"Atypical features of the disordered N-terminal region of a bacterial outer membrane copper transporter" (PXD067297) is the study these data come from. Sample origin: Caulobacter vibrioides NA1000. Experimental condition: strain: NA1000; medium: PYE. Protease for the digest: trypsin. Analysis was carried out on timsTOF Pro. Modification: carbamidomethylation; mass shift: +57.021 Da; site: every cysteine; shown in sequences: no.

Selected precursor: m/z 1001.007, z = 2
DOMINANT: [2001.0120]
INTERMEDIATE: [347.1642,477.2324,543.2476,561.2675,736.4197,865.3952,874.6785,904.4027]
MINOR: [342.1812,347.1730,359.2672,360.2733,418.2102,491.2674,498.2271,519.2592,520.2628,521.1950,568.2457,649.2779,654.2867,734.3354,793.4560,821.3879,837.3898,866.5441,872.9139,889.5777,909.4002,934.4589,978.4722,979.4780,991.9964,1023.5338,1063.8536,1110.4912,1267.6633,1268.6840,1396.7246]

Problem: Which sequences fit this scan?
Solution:
1. FAQATSQMLETGDYVVIK - probable, 90%
2. FAQATSQMIETGDYVVIK - unlikely, 5%
These differ only by I and L, which have the same mass.

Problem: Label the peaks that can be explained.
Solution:
359.2672 y(3)
736.4197 y(6)
793.4560 y(7)
1023.5338 y(9)
1267.6633 y(11)
347.1730 b(3)
418.2102 b(4)
519.2592 b(5)
734.3354 b(7)
865.3952 b(8)
978.4722 b(9)
837.3898 a(8)
991.9964 precursor-H2O(2+)
2001.0120 precursor

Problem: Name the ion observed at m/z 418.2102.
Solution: m/z: 418.2102 | Ion: b(4) | Description: the first 4 residues (FAQA), charge 1+

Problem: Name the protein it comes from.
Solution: Glucosyltransferase (CCNA_00501, A0A0H3C602), residues 45 to 62.

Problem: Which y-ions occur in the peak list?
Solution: y3, y6, y7, y9 and y11.